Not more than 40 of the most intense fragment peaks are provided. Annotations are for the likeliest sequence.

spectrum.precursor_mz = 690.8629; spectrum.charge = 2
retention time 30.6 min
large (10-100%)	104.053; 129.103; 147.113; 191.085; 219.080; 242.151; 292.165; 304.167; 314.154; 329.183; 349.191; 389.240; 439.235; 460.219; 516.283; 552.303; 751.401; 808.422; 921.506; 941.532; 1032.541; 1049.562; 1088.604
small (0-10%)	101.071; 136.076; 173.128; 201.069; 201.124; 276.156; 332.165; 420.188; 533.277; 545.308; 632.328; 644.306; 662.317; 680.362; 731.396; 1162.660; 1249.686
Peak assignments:
m/z 101.071: imm Q
m/z 104.053: imm M
m/z 129.103: y1-H2O+
m/z 136.076: imm Y
m/z 147.113: y1+
m/z 173.128: int. SI-CO
m/z 191.085: a2+
m/z 201.069: b2-H2O+
m/z 201.124: int. SI
m/z 219.080: b2+
m/z 242.151: int. IQ
m/z 276.156: y2+
m/z 304.167: a3+
m/z 314.154: b3-H2O+
m/z 329.183: int. SIQ
m/z 332.165: b3+
m/z 389.240: y3+
m/z 420.188: int. GAQY
m/z 460.219: b4+
m/z 516.283: y9-H2O++
m/z 552.303: y4+
m/z 680.362: y5+
m/z 751.401: y6+
m/z 808.422: y7+
m/z 921.506: y8+
m/z 1032.541: y9-NH3+
m/z 1049.562: y9+
m/z 1162.660: y10+
m/z 1249.686: y11+
Possible identities:
#1 MSIQLGAQYLEK, probability 99%
Molecular formula: C61H101N15O19S
Precursor mass error: -0.5 ppm
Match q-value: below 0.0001
Protein match: Alanine dehydrogenase (ald, Q6LX40)
Protein positions: 140-151
Protein's organism: Methanococcus maripaludis
Residues whose order the peaks leave open: none
Looks chimeric with: YKFPIVGDIAEK/2 at m/z 690.39, with b2+ 292.165, b3+ 439.235, y6+ 632.328, y7+ 731.396, y9+ 941.532, y10+ 1088.604

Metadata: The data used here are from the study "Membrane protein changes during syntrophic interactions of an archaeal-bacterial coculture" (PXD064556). The study's record names Nitratidesulfovibrio vulgaris str. Hildenborough and Methanococcus maripaludis S2. Experimental condition: treatment: monoculture; material: whole cells; medium: CCMA medium, anaerobic, 37 °C; time: stationary phase. Peptides were produced with trypsin as the protease. The peptide ions were fragmented by HCD; the mass spectrometer was Orbitrap Exploris 480.